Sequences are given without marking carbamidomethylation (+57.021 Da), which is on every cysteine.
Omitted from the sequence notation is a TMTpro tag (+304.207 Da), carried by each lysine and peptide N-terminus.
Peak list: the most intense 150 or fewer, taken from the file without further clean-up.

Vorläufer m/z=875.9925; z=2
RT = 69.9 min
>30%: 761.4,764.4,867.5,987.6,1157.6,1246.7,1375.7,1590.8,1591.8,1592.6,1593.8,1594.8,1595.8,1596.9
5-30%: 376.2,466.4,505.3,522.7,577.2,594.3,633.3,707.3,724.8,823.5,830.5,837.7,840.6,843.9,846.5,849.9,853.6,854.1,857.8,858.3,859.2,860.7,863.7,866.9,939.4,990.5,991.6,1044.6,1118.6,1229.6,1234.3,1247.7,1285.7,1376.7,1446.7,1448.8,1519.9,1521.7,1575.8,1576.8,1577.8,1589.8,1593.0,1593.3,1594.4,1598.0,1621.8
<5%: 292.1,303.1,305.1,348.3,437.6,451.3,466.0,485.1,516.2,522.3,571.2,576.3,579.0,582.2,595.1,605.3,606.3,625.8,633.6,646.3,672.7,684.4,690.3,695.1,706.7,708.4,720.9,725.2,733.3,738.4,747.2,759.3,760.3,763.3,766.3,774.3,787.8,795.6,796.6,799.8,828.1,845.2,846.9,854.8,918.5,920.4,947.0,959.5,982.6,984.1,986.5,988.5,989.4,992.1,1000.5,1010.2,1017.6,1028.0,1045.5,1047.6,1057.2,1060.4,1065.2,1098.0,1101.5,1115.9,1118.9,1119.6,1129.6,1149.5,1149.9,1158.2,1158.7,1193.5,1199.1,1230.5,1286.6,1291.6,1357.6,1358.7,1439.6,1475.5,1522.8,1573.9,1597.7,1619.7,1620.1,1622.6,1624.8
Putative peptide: AEQQLLGIQYAGR
Est. probability: 99%
Elemental formula: C71[13C]7H128N20[15N]2O23 | Bond coverage: 11 of 12 | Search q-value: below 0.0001 | Protein match: N,N-dimethylformamidase beta subunit-like C-terminal domain-containing protein (KY5_3903c, A0A291QB33) | Location: 361-373 | Organism: Streptomyces formicae
Annotation:
303.1: y3
348.3: a1
376.2: b1
466.4: y4
505.3: b2
576.3: y5-H2O
577.2: y5-NH3
594.3: y5
605.3: a3
633.3: b3
690.3: y6-NH3
707.3: y6
708.4: y6 isotope
761.4: b4
764.4: y7
846.5: a5
866.9: precursor-H2O++
987.6: b6
988.5: b6 isotope
990.5: y9
991.6: y9 isotope
1044.6: b7
1045.5: b7 isotope
1118.6: y10
1157.6: b8
1246.7: y11
1247.7: y11 isotope
1285.7: b9
1286.6: b9 isotope
1375.7: y12
1376.7: y12 isotope
1448.8: b10
1519.9: b11
1576.8: b12
1577.8: b12 isotope

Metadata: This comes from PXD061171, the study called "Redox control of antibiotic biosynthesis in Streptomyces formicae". The sample derives from Streptomyces formicae. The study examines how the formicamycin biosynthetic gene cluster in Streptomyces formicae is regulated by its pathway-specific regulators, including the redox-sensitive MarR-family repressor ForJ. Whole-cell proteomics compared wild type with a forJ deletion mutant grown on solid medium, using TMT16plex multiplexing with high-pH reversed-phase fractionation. Sample details: material: whole-cell biomass; medium: SFM agar; time: 5 days growth. The peptides result from digestion with trypsin. The fragmentation method was CID, and the measurements were made on Orbitrap Eclipse. Low-resolution MS/MS; allow 0.5 m/z on fragment masses.